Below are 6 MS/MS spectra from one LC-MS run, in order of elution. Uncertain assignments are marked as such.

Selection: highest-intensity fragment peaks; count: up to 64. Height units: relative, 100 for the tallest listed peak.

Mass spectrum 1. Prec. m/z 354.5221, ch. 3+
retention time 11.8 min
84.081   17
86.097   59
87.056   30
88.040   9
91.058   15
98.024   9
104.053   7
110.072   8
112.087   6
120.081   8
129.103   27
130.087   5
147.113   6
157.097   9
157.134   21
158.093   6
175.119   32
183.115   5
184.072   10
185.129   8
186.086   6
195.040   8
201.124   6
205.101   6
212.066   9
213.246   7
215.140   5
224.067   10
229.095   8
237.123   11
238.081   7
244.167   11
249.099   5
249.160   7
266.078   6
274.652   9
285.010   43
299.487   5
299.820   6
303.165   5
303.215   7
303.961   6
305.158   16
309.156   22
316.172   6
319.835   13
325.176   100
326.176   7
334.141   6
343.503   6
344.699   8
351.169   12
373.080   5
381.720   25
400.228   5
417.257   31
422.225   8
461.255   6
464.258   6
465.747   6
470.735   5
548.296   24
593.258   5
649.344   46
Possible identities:
  NNAITMNKR (very strong, 99%)
Modifications: none
Calculated monoisotopic mass: 1060.5448 Da
Source protein: Nebulin (Neb, A0A571BF58)
Organism: Mus musculus
Residues whose order the peaks leave open: none
Fragment annotation:
K-NH3 immonium	84.081
L/I immonium	86.097
a1	87.056
M immonium	104.053
R-NH3 immonium	112.087
internal-AI-CO	157.134
y1-NH3	158.093
y1	175.119
internal-AI	185.129
internal-NA	186.086
b2-NH3	212.066
internal-IT	215.140
b2	229.095
y4²⁺	274.652
y2	303.215
y5-H2O²⁺	316.172
y5²⁺	325.176
y6²⁺	381.720
y3-NH3	400.228
y3	417.257
y8-NH3²⁺	465.747
y4	548.296
y5	649.344

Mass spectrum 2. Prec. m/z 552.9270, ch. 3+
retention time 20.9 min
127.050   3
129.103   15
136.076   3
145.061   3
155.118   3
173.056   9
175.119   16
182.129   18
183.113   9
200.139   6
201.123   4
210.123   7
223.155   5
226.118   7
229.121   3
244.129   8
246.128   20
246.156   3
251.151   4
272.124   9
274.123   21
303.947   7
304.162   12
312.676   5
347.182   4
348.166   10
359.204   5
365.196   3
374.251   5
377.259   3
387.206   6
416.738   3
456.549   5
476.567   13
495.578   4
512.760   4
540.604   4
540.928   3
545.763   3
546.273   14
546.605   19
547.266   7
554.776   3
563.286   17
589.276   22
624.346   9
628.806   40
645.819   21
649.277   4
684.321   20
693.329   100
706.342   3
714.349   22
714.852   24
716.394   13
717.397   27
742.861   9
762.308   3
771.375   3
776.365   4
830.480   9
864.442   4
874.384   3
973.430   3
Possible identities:
  DGVEMTREDSYKAR (very strong, 99%)
Modifications: none
Calculated monoisotopic mass: 1655.7573 Da
Source protein: Myosin-binding protein C, fast-type (Mybpc2, Q5XKE0)
Organism: Mus musculus
Residues whose order the peaks leave open: R7-D9, S10-Y11
Fragment annotation:
Y immonium	136.076
a2	145.061
b2	173.056
y1	175.119
internal-KA	200.139
a3	244.129
y2	246.156
b3	272.124
y5-NH3²⁺	304.162
y5²⁺	312.676
y3	374.251
y12³⁺	495.578
y8²⁺	512.760
y9-NH3²⁺	554.776
y9²⁺	563.286
y5	624.346
y10²⁺	628.806
y11-H2O²⁺	684.321
y11²⁺	693.329
y12²⁺	742.861
y13²⁺	771.375

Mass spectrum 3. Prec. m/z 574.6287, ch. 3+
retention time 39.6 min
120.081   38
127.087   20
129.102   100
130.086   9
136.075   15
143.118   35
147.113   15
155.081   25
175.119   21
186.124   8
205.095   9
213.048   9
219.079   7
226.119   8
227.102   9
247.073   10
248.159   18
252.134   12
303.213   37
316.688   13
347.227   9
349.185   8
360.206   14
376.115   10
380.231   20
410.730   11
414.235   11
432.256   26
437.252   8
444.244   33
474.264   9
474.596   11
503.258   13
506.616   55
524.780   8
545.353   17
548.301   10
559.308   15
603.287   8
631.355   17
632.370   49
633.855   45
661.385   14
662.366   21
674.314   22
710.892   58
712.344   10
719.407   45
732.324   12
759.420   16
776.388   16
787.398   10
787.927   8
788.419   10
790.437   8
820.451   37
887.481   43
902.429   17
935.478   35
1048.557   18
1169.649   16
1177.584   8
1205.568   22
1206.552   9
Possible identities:
  GLKDMELDTSSIEKR (very strong, 99%)
Modifications: none
Calculated monoisotopic mass: 1720.8665 Da
Source protein: Ryanodine receptor 1 (Ryr1, E9PZQ0)
Organism: Mus musculus
Residues whose order the peaks leave open: G1-L2, S11-I12
Fragment annotation:
a2	143.118
y1	175.119
y2	303.213
y5²⁺	316.688
y6²⁺	360.206
internal-DME	376.115
y7²⁺	410.730
b4	414.235
y3	432.256
y9²⁺	524.780
y5	632.370
b6	674.314
y12²⁺	712.344
y6	719.407
y13²⁺	776.388
b7	787.398
y7	820.451
b8	902.429
y8	935.478
y9	1048.557
y10	1177.584
Apparently also in the isolation window: FGPPGPPGKPEISNVTK, charge 3, m/z 574.65; its peaks: y1 147.113, b2 205.095, y2 248.159, y3 347.227, y5 548.301, y6 661.385, y8 887.481, y11 1169.649

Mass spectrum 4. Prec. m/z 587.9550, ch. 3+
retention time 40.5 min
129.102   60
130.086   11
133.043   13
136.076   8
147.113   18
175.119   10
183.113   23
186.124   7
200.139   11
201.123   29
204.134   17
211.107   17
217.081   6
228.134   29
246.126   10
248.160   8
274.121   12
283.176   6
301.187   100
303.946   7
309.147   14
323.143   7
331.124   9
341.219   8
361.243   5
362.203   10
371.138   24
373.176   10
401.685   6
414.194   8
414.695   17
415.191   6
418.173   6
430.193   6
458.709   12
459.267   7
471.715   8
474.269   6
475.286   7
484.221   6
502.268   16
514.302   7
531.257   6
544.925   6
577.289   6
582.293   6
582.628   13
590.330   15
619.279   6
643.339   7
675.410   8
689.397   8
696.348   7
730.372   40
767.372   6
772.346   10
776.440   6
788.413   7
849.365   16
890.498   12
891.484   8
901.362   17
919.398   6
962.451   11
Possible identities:
  EVC(cam)LKC(cam)EISENVPGK (very strong, 99%)
Modifications: carbamidomethylation on C3 and carbamidomethylation on C6
Calculated monoisotopic mass: 1760.8437 Da
Source protein: Myosin-binding protein C, slow-type (Mybpc1, A0A571BEN1)
Organism: Mus musculus
Residues whose order the peaks leave open: E1-V2, C3-E7, N11-V12
Fragment annotation:
y1-H2O	129.102
y1-NH3	130.086
C(cam) immonium	133.043
y1	147.113
y2-H2O	186.124
a2	201.123
y2	204.134
b2-H2O	211.107
y3-H2O	283.176
y3	301.187
internal-SEN	331.124
b3-H2O	371.138
internal-KC(cam)E	418.173
internal-SENV	430.193
b4-H2O	484.221
y5	514.302
internal-LKC(cam)E	531.257
y6	643.339
y7	730.372
y13²⁺	767.372
b6-H2O	772.346
b7	919.398

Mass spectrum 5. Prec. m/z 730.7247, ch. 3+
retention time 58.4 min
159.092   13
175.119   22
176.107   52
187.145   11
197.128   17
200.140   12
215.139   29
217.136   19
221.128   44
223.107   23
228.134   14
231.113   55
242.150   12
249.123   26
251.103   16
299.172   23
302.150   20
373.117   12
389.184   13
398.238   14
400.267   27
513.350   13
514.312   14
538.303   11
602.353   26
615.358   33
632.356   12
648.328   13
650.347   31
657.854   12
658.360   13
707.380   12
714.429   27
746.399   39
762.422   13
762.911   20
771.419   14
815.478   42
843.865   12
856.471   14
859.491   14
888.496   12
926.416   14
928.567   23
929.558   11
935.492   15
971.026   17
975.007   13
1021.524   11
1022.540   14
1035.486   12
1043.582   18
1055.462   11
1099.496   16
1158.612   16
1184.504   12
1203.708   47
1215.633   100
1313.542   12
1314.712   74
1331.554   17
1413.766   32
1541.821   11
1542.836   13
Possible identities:
  IM(ox)SHLGPHLNVVNLLGAC(cam)TK (very weak, 35%)
Fragment annotation:
b2-CH4SO	197.128
y4-H2O²⁺	231.113
internal-LGA	242.150
internal-NLLG	398.238
b12²⁺	657.854
b12²⁺ isotope	658.360
y7	762.422
b14-NH3²⁺	762.911
b14²⁺	771.419
b16²⁺	856.471
b19²⁺	1022.540
b11	1215.633
b12	1314.712
b14	1541.821
b14 isotope	1542.836

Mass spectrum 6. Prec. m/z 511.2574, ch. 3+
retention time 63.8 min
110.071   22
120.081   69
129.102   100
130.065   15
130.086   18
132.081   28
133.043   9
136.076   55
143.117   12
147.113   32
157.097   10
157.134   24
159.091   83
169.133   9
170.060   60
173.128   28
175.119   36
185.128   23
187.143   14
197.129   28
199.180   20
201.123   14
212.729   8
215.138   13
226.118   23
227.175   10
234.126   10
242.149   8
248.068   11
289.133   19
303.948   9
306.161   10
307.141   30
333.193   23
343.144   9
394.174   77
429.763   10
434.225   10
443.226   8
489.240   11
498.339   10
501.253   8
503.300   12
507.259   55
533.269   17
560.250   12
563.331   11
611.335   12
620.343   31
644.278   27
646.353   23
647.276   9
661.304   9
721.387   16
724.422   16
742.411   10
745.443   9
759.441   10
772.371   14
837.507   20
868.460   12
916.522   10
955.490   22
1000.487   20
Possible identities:
  WFDKSFTLISC(cam)K (very strong, 99%)
Modifications: carbamidomethylation on C11
Calculated monoisotopic mass: 1530.7541 Da
Source protein: Carnitine O-palmitoyltransferase 1, muscle isoform (Cpt1b, Q924X2)
Organism: Mus musculus
Residues whose order the peaks leave open: W1-K4
Fragment annotation:
F immonium	120.081
y1-H2O	129.102
y1-NH3	130.086
C(cam) immonium	133.043
y1	147.113
W immonium	159.091
y2-H2O	289.133
a2	306.161
y2	307.141
y3	394.174
y4	507.259
b4-NH3	560.250
y5	620.343
b5-NH3	647.276
y6	721.387
y7	868.460
y8	955.490

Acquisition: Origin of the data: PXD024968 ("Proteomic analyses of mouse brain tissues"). The sample is from Mus musculus. Digestion enzyme: trypsin. MS instrument: Q Exactive HF | fragmentation: HCD.